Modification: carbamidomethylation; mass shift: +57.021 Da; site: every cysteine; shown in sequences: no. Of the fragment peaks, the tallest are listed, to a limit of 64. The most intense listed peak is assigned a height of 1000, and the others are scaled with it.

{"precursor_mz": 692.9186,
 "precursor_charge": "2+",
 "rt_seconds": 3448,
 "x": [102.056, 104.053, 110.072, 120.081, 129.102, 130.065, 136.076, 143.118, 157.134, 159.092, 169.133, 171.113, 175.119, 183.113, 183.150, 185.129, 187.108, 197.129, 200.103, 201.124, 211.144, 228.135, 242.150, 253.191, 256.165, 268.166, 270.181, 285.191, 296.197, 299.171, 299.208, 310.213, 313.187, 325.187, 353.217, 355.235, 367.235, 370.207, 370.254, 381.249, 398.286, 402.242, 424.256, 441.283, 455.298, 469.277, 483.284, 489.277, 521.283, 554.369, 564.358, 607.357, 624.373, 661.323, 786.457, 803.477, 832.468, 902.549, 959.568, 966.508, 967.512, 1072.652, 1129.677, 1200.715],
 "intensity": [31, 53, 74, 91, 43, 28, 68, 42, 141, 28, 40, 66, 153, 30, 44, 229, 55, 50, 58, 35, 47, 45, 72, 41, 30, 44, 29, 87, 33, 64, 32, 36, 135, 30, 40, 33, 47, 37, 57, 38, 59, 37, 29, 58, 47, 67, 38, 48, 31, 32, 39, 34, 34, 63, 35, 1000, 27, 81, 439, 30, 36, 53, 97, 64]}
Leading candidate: LAAGLGVPVTALFR
Match confidence: confident
Mods: none
Formula: C65H109N17O16
Precursor mass error: -0.8 ppm
Backbone bonds with an ion: 8 of 13
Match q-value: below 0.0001
Source protein: HTH-type transcriptional regulator (FRAAL1892, Q0RPI9)
Position in protein: 61-74
Protein's organism: Frankia alni
Precursor neutral mass: 1383.823 Da
Order not fixed by the main ion series: L1-A2, P8-V9, T10-F13
Ion assignments:
120.081  F immonium
143.118  internal GL-CO
157.134  a2
169.133  internal VP-CO
171.113  internal GL
175.119  y1
183.113  internal VT-H2O
185.129  b2
197.129  internal VP
200.103  internal AAG
201.124  internal VT
228.135  internal GLG
242.150  internal AGL
256.165  b3
270.181  internal LGV
285.191  a4
296.197  internal VPV
299.171  internal AGLG
313.187  b4
353.217  internal GVPV
367.235  internal LGVP
402.242  y7++
489.277  y4-NH3
607.357  y5
786.457  y7-NH3
803.477  y7
902.549  y8
959.568  y9
1072.652  y10
1129.677  y11
1200.715  y12

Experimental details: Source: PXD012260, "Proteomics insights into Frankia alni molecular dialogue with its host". Taxon: Frankia alni ACN14a. Sample conditions: strain: ACN14a. The peptides come from proteins digested with trypsin. These spectra were measured on Q Exactive.